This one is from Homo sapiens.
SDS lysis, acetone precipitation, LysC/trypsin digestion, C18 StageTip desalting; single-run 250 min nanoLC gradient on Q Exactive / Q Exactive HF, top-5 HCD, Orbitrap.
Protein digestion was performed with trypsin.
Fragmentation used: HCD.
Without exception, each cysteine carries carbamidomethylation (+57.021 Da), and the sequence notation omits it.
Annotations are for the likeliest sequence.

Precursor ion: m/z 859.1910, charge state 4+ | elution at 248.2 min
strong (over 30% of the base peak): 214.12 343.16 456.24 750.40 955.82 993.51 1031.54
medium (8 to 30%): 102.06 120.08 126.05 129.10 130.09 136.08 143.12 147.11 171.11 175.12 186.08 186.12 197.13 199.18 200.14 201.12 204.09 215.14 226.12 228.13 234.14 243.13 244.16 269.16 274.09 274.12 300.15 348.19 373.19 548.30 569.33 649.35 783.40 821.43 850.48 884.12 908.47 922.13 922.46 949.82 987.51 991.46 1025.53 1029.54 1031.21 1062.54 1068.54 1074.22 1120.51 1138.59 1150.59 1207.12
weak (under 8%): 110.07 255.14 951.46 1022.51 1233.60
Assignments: 147.11 is y1; 234.14 is y2; 348.19 is y3; 548.30 is y5; 649.35 is y6; 750.40 is y7; 821.43 is y8; 908.47 is y9; 1022.51 is y10; 922.13 is y25+++; 955.82 is y26+++; 993.51 is y27+++; 1031.21 is y28+++; 1074.22 is y29+++; 214.12 is b2; 343.16 is b3; 456.24 is b4; 569.33 is b5; 129.10 is y1-H2O; 130.09 is y1-NH3; 186.12 is a2; 197.13 is int(PV); 200.14 is int(LN-CO); 201.12 is int(LS); 215.14 is int(LT); 228.13 is int(LN); 243.13 is int(IE); 102.06 is immonium E; 922.46 is y25+++ isotope; 1031.54 is y28+++ isotope
Putative IDs:
1) [+43.0058]-GIEILTDMSRPVELSDRETLLNSATTSLNSK 90%
Modifications: carbamylation on the N-terminus
Molecular formula: C143H245N41O54S
Calculated monoisotopic mass: 3432.7406 Da
Backbone bonds with an ion: 14 of 30
Protein: T-complex protein 1 subunit delta (CCT4, P50991)
Taxon: Homo sapiens
Precursor neutral mass: 3432.735 Da
Order not fixed by the main ion series: G1-I2, D7-L21, S27-L28